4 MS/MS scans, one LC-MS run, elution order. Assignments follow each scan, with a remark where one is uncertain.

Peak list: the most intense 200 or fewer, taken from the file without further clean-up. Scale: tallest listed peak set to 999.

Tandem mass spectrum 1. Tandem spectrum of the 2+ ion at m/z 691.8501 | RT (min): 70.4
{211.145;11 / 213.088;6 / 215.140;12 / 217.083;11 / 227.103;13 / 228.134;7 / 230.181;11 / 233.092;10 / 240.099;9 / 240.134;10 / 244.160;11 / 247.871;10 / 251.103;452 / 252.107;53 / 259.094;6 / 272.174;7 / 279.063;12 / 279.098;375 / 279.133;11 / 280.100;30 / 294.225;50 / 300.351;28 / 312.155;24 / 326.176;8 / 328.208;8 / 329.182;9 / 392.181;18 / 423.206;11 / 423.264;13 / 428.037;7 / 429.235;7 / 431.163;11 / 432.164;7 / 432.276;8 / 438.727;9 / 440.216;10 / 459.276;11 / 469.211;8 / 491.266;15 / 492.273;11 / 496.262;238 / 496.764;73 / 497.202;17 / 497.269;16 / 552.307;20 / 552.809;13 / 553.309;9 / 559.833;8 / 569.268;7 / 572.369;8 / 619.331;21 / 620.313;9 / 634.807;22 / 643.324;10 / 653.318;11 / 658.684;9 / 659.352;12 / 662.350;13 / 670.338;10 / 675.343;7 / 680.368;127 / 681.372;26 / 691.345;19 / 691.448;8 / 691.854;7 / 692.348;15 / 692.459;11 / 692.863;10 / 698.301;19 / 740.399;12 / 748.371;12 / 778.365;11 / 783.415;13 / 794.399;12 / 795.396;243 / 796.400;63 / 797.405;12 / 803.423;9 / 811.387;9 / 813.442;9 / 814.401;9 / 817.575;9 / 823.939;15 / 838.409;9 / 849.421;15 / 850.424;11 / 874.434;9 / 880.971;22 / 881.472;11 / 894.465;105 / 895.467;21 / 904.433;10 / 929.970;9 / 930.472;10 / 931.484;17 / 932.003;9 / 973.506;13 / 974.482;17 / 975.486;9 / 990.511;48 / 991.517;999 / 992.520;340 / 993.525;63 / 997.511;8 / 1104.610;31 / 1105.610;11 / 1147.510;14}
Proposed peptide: DYIPVDQEELR(+6.02)
Confidence in the match: 0.99
Modified residues: a heavy SILAC label on R11
Peak labels:
* 991.517 = y(8)
* 251.103 = a(2)
* 279.098 = b(2)
* 992.520 = y(8) isotope
* 795.396 = y(6)
* 496.262 = y(8)++
* 680.368 = y(5)
* 894.465 = y(7)
* 496.764 = y(8)++ isotope
* 993.525 = y(8) 2nd isotope
* 796.400 = y(6) isotope
* 252.107 = a(2) isotope
* 294.225 = y(2)
* 1104.610 = y(9)
* 280.100 = b(2) isotope
* 681.372 = y(5) isotope
* 312.155 = int. PVD
* 895.467 = y(7) isotope
* 552.307 = y(4)
* 698.301 = int. PVDQEE
* 392.181 = b(3)
* 974.482 = y(8)-NH3
* 497.269 = y(8)++ 2nd isotope
* 973.506 = y(8)-H2O
* 423.264 = y(3)
* 797.405 = y(6) 2nd isotope
* 778.365 = y(6)-NH3
* 1105.610 = y(9) isotope
* 211.145 = int. IP
* 440.216 = int. PVDQ
* 438.727 = y(7)-H2O++
* 975.486 = y(8)-NH3 isotope
* 553.309 = y(4) isotope
* 691.854 = prec++
* 259.094 = int. EE

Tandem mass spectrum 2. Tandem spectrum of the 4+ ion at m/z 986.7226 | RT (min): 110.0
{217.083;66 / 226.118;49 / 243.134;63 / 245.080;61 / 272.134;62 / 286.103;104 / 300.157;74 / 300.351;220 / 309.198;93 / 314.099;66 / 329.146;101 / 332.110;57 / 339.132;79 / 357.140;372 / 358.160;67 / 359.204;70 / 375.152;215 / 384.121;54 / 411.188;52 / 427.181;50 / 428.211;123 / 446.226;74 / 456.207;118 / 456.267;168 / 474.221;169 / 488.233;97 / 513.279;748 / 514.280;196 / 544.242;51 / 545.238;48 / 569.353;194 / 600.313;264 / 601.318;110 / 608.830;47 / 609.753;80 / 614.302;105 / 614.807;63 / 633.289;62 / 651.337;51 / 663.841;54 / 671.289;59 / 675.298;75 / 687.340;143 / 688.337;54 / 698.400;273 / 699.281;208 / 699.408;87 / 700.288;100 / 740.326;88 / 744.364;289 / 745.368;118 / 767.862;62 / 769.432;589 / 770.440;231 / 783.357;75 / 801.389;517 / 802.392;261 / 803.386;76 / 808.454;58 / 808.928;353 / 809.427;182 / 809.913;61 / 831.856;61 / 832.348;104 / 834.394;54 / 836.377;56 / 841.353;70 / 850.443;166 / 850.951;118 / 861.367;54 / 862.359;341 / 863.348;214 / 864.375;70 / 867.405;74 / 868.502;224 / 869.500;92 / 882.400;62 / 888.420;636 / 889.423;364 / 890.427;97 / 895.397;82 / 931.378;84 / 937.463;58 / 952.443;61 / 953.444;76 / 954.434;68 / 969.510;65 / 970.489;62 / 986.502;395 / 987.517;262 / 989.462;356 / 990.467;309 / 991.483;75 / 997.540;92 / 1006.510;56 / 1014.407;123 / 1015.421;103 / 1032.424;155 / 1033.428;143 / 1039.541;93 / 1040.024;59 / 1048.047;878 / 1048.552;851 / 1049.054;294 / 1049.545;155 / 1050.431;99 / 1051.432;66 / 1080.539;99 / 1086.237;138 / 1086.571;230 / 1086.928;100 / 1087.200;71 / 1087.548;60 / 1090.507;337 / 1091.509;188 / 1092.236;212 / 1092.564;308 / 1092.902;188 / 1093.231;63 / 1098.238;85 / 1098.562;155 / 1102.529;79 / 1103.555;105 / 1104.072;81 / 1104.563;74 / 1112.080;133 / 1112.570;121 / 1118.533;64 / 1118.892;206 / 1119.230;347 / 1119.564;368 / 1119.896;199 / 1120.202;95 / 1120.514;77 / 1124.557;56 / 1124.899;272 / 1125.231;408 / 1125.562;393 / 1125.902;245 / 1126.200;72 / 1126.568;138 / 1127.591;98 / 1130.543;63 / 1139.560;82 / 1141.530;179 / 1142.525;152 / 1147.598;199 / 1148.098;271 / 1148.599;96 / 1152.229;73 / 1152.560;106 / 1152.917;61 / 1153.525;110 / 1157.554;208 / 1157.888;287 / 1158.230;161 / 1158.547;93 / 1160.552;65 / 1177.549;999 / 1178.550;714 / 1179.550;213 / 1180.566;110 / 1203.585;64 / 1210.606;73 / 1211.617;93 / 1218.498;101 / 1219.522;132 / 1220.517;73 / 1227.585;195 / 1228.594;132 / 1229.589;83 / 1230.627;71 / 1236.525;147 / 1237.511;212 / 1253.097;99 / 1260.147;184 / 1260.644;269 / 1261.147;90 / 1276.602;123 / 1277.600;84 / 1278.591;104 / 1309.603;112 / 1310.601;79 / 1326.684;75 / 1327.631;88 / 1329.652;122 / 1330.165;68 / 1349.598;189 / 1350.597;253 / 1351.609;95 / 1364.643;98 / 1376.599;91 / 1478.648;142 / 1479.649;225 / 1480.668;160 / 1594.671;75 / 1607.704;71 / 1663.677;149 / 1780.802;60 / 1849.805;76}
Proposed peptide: ESSAVPAR(+6.02)S(+79.97)LSSS(+79.97)PQAQPPR(+6.02)PAELSDEEVAELFQR(+6.02)
Confidence in the match: 0.40
Not ruled out: ESSAVPAR(+6.02)SLS(+79.97)SS(+79.97)PQAQPPR(+6.02)PAELSDEEVAELFQR(+6.02), probability 0.20; ESSAVPAR(+6.02)S(+79.97)LS(+79.97)SSPQAQPPR(+6.02)PAELSDEEVAELFQR(+6.02), probability 0.10; ESSAVPAR(+6.02)SLSS(+79.97)S(+79.97)PQAQPPR(+6.02)PAELSDEEVAELFQR(+6.02), probability 0.05
Positional isomers that this scan does not fully resolve.
Peak labels (top candidate):
* 1048.047 = y(18)++
* 1048.552 = y(18)++ isotope
* 769.432 = y(6)
* 357.140 = b(4)-H2O
* 1049.054 = y(18)++ 2nd isotope
* 1157.888 = y(30)+++ isotope
* 698.400 = y(5)
* 1148.098 = y(20)++ isotope
* 1260.644 = y(22)++ isotope
* 770.440 = y(6) isotope
* 868.502 = y(7)
* 375.152 = b(4)
* 1157.554 = y(30)+++
* 1147.598 = y(20)++
* 569.353 = y(4)
* 1260.147 = y(22)++
* 474.221 = b(5)
* 456.267 = y(3)
* 1158.230 = y(30)+++ 2nd isotope
* 1112.080 = y(19)++
* 456.207 = b(5)-H2O
* 1153.525 = b(11)-H2O
* 1103.555 = y(19)-NH3++
* 286.103 = b(3)-H2O
* 1148.599 = y(20)++ 2nd isotope
* 1039.541 = y(18)-NH3++
* 309.198 = y(2)
* 1211.617 = y(21)++
* 997.540 = y(8)
* 869.500 = y(7) isotope
* 1261.147 = y(22)++ 2nd isotope
* 699.408 = y(5) isotope
* 1849.805 = b(17)
* 300.157 = int. EVA
* 446.226 = a(5)
* 358.160 = int. EEV
* 217.083 = b(2)
* 314.099 = int. SDE-H2O
* 332.110 = int. SDE
* 861.367 = b(16)++

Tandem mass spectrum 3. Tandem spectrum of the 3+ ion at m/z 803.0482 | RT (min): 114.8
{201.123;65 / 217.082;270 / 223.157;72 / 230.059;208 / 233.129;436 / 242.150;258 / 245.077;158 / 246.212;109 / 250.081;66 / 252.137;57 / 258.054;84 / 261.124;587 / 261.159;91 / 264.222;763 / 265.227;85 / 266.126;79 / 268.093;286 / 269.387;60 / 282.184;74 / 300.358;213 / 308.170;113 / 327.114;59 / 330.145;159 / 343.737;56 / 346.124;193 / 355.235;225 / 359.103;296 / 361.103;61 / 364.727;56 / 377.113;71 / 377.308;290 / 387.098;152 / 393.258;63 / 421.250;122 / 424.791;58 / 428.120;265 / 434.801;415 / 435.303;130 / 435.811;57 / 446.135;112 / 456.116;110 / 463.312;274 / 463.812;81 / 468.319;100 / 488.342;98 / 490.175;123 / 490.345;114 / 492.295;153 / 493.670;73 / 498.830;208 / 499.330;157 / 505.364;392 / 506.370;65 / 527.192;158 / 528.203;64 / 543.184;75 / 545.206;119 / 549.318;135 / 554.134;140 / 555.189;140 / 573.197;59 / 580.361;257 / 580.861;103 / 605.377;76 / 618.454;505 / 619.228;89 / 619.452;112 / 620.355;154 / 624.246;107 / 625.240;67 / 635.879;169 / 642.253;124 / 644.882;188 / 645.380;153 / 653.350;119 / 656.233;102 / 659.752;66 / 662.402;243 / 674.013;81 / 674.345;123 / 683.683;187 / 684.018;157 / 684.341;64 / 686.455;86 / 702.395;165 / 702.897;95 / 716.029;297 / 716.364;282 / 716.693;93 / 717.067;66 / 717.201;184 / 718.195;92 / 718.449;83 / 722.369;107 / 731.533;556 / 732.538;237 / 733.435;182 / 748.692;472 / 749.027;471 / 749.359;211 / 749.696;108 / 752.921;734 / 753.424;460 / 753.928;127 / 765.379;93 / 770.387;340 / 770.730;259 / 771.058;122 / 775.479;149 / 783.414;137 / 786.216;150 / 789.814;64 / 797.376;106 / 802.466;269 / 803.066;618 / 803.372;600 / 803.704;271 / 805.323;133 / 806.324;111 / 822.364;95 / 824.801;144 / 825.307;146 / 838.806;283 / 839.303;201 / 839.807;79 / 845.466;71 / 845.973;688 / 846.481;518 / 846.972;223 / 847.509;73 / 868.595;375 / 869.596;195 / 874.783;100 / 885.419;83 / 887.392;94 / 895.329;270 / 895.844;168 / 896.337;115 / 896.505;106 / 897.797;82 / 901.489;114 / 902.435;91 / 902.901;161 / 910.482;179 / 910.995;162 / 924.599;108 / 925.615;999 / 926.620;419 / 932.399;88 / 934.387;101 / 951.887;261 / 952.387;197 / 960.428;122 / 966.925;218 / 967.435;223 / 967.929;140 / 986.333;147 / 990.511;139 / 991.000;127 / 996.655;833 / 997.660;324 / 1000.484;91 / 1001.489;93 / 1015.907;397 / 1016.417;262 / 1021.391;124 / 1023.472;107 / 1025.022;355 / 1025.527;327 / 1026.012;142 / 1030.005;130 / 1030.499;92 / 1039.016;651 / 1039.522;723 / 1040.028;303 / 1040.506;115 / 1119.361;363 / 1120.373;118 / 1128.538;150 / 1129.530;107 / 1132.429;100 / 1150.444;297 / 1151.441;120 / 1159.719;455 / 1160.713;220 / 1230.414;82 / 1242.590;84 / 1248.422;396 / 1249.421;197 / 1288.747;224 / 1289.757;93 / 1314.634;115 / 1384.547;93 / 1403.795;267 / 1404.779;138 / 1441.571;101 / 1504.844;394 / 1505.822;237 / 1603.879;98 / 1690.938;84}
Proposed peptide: YPS(+79.97)C(+57.02)ESVTDEYAGHLIQILK(+4.03)
Confidence in the match: 0.85
Not ruled out: PYS(+79.97)C(+57.02)ESVTDEYAGHLIQILK(+4.03), probability 0.10
Two adjacent residues could be the other way round.
Modified residues: phosphorylation on S3, carbamidomethylation on C4 and a SILAC label on K20
Peak labels (top candidate):
* 925.615 = y(8)
* 996.655 = y(9)
* 264.222 = y(2)
* 752.921 = y(13)++
* 845.973 = y(15)++
* 261.124 = b(2)
* 731.533 = y(6)
* 846.481 = y(15)++ isotope
* 618.454 = y(5)
* 748.692 = y(19)+++
* 749.027 = y(19)+++ isotope
* 753.424 = y(13)++ isotope
* 1159.719 = y(10)
* 233.129 = a(2)
* 926.620 = y(8) isotope
* 434.801 = y(7)++
* 1015.907 = b(17)++
* 1248.422 = b(10)
* 1504.844 = y(13)
* 505.364 = y(4)
* 868.595 = y(7)
* 1119.361 = b(9)
* 1025.022 = y(18)-H3PO4++
* 770.387 = prec-H3PO4+++
* 1025.527 = y(18)-H3PO4++ isotope
* 997.660 = y(9) isotope
* 1150.444 = b(10)-H3PO4
* 359.103 = int. C(+57.02)ES-H2O
* 377.308 = y(3)
* 838.806 = b(14)++
* 463.312 = y(8)++
* 895.329 = b(15)++
* 217.082 = int. ES
* 1403.795 = y(12)
* 428.120 = b(3)
* 1016.417 = b(17)++ isotope
* 951.887 = b(16)++
* 242.150 = int. IQ
* 580.361 = y(10)++
* 732.538 = y(6) isotope
* 355.235 = int. LIQ
* 1288.747 = y(11)
* 967.435 = b(17)-H3PO4++ isotope
* 1160.713 = y(10) isotope
* 966.925 = b(17)-H3PO4++
* 749.359 = y(19)+++ 2nd isotope
* 498.830 = y(9)++
* 839.303 = b(14)++ isotope
* 952.387 = b(16)++ isotope
* 1249.421 = b(10) isotope
* 869.596 = y(7) isotope
* 346.124 = int. TDE
* 644.882 = y(11)++
* 717.201 = b(5)
* 910.482 = y(16)++
* 635.879 = y(11)-H2O++
* 702.395 = y(12)++
* 902.901 = b(16)-H3PO4++
* 330.145 = b(3)-H3PO4
* 245.077 = int. DE
* 499.330 = y(9)++ isotope
* 645.380 = y(11)++ isotope
* 492.295 = int. HLIQ
* 786.216 = b(6)-H2O
* 986.333 = b(8)-H2O
* 967.929 = b(17)-H3PO4++ 2nd isotope
* 554.134 = int. PS(+79.97)C(+57.02)E
* 990.511 = y(17)++
* 805.323 = b(7)-H3PO4
* 435.303 = y(7)++ isotope
* 753.928 = y(13)++ 2nd isotope
* 1021.391 = b(9)-H3PO4
* 490.175 = b(4)-H3PO4
* 1151.441 = b(10)-H3PO4 isotope
* 1120.373 = b(9) isotope
* 901.489 = y(16)-H2O++
* 619.452 = y(5) isotope
* 806.324 = b(7)-H3PO4 isotope
* 246.212 = y(2)-H2O
* 749.696 = y(19)+++ 3rd isotope
* 1023.472 = b(18)-H3PO4++
* 797.376 = prec-NH3+++
* 580.861 = y(10)++ isotope
* 1441.571 = b(13)-H3PO4
* 468.319 = int. LIQI
* 1603.879 = y(14)
* 488.342 = y(4)-NH3
* 702.897 = y(12)++ isotope
* 1384.547 = b(12)-H3PO4
* 1289.757 = y(11) isotope
* 619.228 = b(5)-H3PO4
* 265.227 = y(2) isotope
* 1690.938 = y(15)
* 1230.414 = b(10)-H2O
* 463.812 = y(8)++ isotope
* 266.126 = int. AGH
* 839.807 = b(14)++ 2nd isotope
* 377.113 = int. C(+57.02)ES
* 201.123 = int. VT
* 506.370 = y(4) isotope
* 789.814 = b(14)-H3PO4++

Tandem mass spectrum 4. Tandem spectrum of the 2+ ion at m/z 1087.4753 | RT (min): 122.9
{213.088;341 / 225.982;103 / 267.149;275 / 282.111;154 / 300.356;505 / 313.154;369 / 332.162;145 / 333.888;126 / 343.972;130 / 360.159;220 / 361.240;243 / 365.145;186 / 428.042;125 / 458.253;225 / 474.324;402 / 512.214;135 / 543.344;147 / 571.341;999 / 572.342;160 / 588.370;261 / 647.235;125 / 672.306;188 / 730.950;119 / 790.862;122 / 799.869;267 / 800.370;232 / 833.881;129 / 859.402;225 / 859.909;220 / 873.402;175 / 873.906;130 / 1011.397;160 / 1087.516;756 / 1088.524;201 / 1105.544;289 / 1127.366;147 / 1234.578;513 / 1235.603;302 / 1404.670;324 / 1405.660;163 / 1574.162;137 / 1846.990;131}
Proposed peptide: K(+4.03)DILNPDSSMETS(+79.97)PDFFF
Confidence in the match: 0.80
Not ruled out: K(+4.03)DILNPDSSMET(+79.97)SPDFFF, probability 0.05
Positional isomers that this scan does not fully resolve.
Peak labels (top candidate):
* 571.341 = b(5)-NH3
* 1234.578 = b(11)
* 474.324 = b(4)
* 313.154 = y(2)
* 213.088 = int. PD
* 1404.670 = b(13)-H3PO4
* 1105.544 = b(10)
* 588.370 = b(5)
* 361.240 = b(3)
* 360.159 = int. PDF
* 672.306 = y(5)
* 572.342 = b(5)-NH3 isotope
* 647.235 = int. PDSSME

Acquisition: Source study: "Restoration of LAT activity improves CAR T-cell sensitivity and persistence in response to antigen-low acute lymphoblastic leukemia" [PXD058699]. The sample was taken from Homo sapiens. Experimental condition: strain: Jurkat (CD22BBz CAR clone) co-incubated with NALM6; material: cells; time: 15 min co-incubation; extract: phosphopeptides (TiO2 and Fe-NTA enrichment); fraction: high pH fraction 11. The protease used was trypsin. Spectra were acquired by HCD fragmentation; the instrument was Q Exactive HF-X.